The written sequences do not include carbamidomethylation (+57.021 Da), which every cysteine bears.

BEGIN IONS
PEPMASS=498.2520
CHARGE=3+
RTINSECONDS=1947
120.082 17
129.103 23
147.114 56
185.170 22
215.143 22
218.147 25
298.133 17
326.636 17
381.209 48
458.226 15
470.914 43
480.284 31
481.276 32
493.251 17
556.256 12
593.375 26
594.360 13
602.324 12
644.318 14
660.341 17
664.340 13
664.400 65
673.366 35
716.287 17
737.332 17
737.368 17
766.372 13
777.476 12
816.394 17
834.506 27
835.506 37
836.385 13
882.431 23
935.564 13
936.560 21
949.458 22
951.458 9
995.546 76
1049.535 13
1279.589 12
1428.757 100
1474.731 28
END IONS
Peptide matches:
#1 M(ox)GDTHTGLALVYAK, probability 0.99
Calculated mass: 1491.7392 Da | Precursor error: -3.3 ppm | Matched intensity: 35% | Cleavages seen: 10 of 13 | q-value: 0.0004 | Neutral mass: 1491.734 Da | Stretches of unproven order: G2-H5
Annotated peaks: y1 at 147.114, y2 at 218.147, y3 at 381.209, y4 at 480.284, y5 at 593.375, y6 at 664.400, y7 at 777.476, y8 at 834.506, y9 at 935.564, y13++ at 673.366, y1-H2O at 129.103, b9-CH4SO at 836.385

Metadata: Species listed for the study: Pan troglodytes and Pongo pygmaeus. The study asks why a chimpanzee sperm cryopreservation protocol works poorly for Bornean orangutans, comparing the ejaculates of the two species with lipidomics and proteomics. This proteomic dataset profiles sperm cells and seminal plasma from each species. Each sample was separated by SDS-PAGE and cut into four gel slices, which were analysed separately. The sample: material: seminal plasma. The sample was digested using trypsin. The instrument was Orbitrap Fusion.